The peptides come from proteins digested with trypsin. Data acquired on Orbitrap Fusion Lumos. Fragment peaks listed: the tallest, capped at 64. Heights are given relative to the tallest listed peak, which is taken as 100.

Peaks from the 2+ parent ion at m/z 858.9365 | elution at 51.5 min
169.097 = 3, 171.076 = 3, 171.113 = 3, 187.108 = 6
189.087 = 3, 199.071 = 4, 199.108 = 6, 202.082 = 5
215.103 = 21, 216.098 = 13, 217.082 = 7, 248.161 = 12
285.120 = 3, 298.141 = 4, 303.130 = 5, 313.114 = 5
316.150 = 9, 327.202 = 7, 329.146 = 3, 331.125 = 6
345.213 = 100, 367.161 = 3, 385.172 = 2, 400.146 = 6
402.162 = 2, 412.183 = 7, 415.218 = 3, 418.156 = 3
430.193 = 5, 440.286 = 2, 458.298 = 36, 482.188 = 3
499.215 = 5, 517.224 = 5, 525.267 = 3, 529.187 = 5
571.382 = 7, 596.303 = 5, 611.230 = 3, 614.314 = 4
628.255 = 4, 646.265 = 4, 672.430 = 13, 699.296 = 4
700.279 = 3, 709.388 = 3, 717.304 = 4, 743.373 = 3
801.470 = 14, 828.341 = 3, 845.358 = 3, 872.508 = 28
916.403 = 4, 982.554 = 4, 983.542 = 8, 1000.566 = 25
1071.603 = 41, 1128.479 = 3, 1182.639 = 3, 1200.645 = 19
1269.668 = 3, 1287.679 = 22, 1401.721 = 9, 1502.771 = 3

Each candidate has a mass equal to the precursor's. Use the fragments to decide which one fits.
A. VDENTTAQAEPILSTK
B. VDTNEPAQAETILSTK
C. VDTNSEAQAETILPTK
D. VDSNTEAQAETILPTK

C, which is VDTNSEAQAETILPTK. For the b and y ions, the match counts are 3 for A, 7 for B, 21 for C and 17 for D.

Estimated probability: 99%
Labelled peaks:
y2 +TK 248.161
y3 +P 345.213
y4 +L 458.298
y5 +I 571.382
y6 +T 672.430
y7 +E 801.470
y8 +A 872.508
y9 +Q 1000.566
y10 +A 1071.603
y11 +E 1200.645
y12 +S 1287.679
y13 +N 1401.721
y14 +T 1502.771
b2 +VD 215.103
b3 +T 316.150
b4 +N 430.193
b5 +S 517.224
b6 +E 646.265
b7 +A 717.304
b8 +Q 845.358
b9 +A 916.403
y3-H2O 327.202
y4-H2O 440.286
y9-H2O 982.554
y9-NH3 983.542
y11-H2O 1182.639
y12-H2O 1269.668
y14-NH3++ 743.373
b3-H2O 298.141
b4-H2O 412.183
b5-H2O 499.215
b6-H2O 628.255
b7-H2O 699.296
b7-NH3 700.279
b8-NH3 828.341
b11-H2O 1128.479
a2 187.108
internal PT-CO 171.113
internal DT-CO 189.087
internal DT-H2O 199.071
internal PT 199.108
internal NS 202.082
internal TN 216.098
internal DT 217.082
internal TNS-H2O 285.120
internal TNS 303.130
internal DTN-H2O 313.114
internal EAQ 329.146
internal DTN 331.125
internal NSEA 402.162
internal AETI 415.218
internal DTNS 418.156